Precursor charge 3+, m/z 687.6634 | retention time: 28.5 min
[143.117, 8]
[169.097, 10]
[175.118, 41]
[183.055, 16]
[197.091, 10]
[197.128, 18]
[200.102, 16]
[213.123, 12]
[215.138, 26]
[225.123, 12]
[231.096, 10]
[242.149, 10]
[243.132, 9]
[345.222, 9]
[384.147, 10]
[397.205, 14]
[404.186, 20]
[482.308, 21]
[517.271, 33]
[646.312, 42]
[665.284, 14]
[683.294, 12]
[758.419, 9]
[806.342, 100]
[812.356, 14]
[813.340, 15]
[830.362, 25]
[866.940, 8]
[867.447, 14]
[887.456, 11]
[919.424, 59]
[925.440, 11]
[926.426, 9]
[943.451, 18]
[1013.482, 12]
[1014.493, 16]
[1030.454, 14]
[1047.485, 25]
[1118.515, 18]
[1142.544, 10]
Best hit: EIGPNDGFLAQLC[Carbamidomethyl]Q[Deamidated]LNDR, confident
Modifications: carbamidomethylation on C13 and deamidation on Q14
Formula: C87H137N25O31S
Calculated mass: 2059.9633 Da
Protein: Dual specificity protein phosphatase 3 (DUSP3, P51452)
Position in protein: 159-176
Protein's organism: Homo sapiens
Residues the ladder does not order: E1-I2, G3-P4, N5-G7, N16-D17
Interpreted peaks: 175.118 (y1), 200.102 (int. AQ), 215.138 (a2), 225.123 (b2-H2O), 242.149 (int. QL), 243.132 (b2), 384.147 (int. GPND), 397.205 (b4), 404.186 (y3), 517.271 (y4), 646.312 (y5), 665.284 (b7-H2O), 683.294 (b7), 806.342 (y6), 812.356 (b8-H2O), 813.340 (b8-NH3), 830.362 (b8), 919.424 (y7), 925.440 (b9-H2O), 926.426 (b9-NH3), 943.451 (b9), 1014.493 (b10), 1030.454 (y8-NH3), 1047.485 (y8), 1118.515 (y9), 1142.544 (b11)

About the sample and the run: organism=Homo sapiens. The sample: run type: fraction series; strain: Jurkat; material: cell lysate; extract: ubiquitinated peptides (COFRADIC enrichment); method: Q Exactive. The digesting enzyme was trypsin. Fragmentation mode: HCD.